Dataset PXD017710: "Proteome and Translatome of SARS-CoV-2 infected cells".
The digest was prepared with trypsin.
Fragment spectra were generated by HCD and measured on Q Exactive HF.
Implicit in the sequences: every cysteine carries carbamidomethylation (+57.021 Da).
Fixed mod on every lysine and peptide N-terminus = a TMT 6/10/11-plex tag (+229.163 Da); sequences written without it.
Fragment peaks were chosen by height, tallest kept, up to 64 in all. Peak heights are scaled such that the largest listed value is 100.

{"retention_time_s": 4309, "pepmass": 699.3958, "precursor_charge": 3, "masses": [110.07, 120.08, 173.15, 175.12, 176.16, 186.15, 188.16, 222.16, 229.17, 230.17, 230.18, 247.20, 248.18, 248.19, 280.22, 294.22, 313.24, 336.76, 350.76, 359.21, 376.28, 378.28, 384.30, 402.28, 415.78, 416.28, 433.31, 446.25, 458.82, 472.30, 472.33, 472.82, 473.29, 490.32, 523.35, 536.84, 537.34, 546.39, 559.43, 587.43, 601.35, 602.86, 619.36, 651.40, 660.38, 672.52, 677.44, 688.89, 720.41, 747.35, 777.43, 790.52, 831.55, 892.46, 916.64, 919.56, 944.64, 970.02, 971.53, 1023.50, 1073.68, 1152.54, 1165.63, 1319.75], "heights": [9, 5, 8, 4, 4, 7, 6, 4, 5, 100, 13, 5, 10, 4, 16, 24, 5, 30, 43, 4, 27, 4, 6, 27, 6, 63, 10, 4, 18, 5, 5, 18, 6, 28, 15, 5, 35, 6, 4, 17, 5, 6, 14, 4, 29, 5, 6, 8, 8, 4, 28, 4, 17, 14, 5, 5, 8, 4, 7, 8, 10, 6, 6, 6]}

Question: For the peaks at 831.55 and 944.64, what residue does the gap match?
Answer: A difference of 113.09 is observed; it matches leucine or isoleucine (L/I), residue mass 113.08.

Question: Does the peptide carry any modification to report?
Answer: No modification to report.

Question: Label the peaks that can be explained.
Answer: 376.28 y1 +K, 490.32 y2 +N, 619.36 y3 +E, 720.41 y4 +T, 777.43 y5 +G, 892.46 y6 +D, 1023.50 y7 +M, 1152.54 y8 +E, 587.43 b1 +K, 294.22 b1^2, 350.76 b2^2 +L, 831.55 b3 +M, 416.28 b3^2, 944.64 b4 +I, 472.82 b4^2, 1073.68 b5 +E, 537.34 b5^2, 602.86 b6^2 +M, 1319.75 b7 +D, 660.38 b7^2, 688.89 b8^2 +G, 473.29 y2-NH3, 601.35 y3-H2O, 559.43 a1, 672.52 a2, 916.64 a4, 230.17 intact tag

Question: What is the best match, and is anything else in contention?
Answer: KLMIEMDGTENK
Reliability: 99%
Competing matches: -

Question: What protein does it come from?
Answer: Alpha-enolase (ENO1, P06733), residues 92 to 103.

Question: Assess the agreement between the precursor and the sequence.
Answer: The calculated m/z is 699.3948, so the error is +1.4 ppm.

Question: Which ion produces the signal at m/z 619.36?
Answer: m/z 619.36 = y3; the last 3 residues (ENK), charge 1+.

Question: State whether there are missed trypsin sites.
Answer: Missed cleavages: 1; C-terminal to K1.